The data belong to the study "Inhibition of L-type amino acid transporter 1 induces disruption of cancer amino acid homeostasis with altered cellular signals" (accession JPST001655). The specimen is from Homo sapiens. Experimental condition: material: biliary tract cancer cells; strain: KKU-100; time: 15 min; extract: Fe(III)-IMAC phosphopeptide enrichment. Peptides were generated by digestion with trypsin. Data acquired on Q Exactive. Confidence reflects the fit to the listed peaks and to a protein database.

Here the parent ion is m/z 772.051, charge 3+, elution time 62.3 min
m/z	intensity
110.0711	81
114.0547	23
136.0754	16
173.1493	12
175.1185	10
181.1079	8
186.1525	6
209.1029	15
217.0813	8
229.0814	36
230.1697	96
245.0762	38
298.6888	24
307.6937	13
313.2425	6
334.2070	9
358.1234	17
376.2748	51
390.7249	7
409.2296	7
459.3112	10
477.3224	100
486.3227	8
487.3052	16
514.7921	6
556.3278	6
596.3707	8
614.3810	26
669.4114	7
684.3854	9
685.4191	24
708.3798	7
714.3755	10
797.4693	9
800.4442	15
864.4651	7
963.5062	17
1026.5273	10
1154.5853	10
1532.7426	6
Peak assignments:
m/z 376.2748: y1
m/z 477.3224: y2
m/z 614.3810: y3
m/z 307.6937: y3++
m/z 685.4191: y4
m/z 800.4442: y5
m/z 963.5062: y6
m/z 114.0547: b1
m/z 229.0814: b2
m/z 358.1234: b3
m/z 459.3112: y2-H2O
m/z 596.3707: y3-H2O
m/z 298.6888: y3-H2O++
m/z 334.2070: y4-H2O++
m/z 1026.5273: b7-H3PO4
m/z 1154.5853: b8-H3PO4
m/z 181.1079: int(AH-CO)
m/z 209.1029: int(AH)
m/z 217.0813: int(DE-CO)
m/z 245.0762: int(DE)
m/z 486.3227: int(K[TMT6plex]Q)
m/z 487.3052: int(EK[TMT6plex])
m/z 110.0711: imm. H
m/z 136.0754: imm. Y
m/z 230.1697: tag ion
Leading candidate: [Acetyl]-ADELS[Phospho]EK[TMT6plex]QVYDAHTK[TMT6plex] - confident
Calculated mass: 2313.1296 Da
Bond coverage: 9 of 14
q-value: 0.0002
Protein's organism: Homo sapiens